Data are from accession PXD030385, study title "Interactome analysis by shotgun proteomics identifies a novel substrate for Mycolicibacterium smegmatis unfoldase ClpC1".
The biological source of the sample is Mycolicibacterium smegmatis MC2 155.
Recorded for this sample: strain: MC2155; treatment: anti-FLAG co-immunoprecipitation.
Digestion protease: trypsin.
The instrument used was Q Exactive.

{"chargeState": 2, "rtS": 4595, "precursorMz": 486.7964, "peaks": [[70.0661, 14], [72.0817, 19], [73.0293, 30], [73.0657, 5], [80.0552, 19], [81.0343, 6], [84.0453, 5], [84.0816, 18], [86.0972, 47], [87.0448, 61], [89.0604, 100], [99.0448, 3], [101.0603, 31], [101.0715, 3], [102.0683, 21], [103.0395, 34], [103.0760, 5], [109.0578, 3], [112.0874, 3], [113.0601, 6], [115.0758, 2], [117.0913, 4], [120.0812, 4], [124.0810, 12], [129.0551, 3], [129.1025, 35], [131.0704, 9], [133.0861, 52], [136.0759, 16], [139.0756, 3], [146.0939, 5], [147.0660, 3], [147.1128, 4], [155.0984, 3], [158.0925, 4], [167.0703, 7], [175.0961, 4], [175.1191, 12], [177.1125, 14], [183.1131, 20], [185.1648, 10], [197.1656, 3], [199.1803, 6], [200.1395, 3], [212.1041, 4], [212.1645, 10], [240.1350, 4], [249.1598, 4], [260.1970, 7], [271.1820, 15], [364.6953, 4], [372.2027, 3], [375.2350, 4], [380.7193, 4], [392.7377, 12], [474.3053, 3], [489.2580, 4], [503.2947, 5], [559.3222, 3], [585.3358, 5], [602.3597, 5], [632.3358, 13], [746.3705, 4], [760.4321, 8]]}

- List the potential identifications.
  VLKEINTR, 0.98

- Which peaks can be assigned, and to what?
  {"imm(V)": 72.0817, "imm(E-H2O)": 84.0453, "imm(K-NH3)": 84.0816, "imm(L/I)": 86.0972, "imm(R-NH3)": 112.0874, "y(1)-NH3": 158.0925, "y(1)": 175.1191, "a(2)": 185.1648, "y(3)-H2O": 372.2027, "y(6)^2": 380.7193, "y(4)": 503.2947, "y(5)": 632.3358, "y(6)": 760.4321}

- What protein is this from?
  ATP-dependent Clp protease ATP-binding subunit ClpC1 (clpC1, A0R574), residues 272 to 279.

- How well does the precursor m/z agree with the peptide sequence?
  Theoretical m/z 486.7955; mass error +1.9 ppm.

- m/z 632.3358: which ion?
  m/z 632.3358: y(5), the last 5 residues (EINTR), charge 1+.

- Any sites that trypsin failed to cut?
  1; cleavage was missed after K3.